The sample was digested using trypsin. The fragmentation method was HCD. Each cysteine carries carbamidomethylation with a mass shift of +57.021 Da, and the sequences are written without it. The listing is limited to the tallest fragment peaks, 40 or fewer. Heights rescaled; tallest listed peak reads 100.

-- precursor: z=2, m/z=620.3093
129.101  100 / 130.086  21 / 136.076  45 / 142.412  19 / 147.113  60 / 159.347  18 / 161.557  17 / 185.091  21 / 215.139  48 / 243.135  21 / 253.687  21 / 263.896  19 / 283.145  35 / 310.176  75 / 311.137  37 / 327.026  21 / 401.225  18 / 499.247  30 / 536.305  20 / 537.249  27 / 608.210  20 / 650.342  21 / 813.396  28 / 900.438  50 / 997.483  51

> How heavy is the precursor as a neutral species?
1238.604 Da, obtained as 2 × (m/z − 1.00728).

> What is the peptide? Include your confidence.
IEPSYIDSTSK
Confidence: 99%

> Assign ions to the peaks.
129.101,y1-18
147.113,y1
997.483,y9
900.438,y8
215.139,a2
136.076,imm Y
499.247,y9^2
813.396,y7
537.249,y5
185.091,internal-PS
130.086,y1-17
650.342,y6
243.135,b2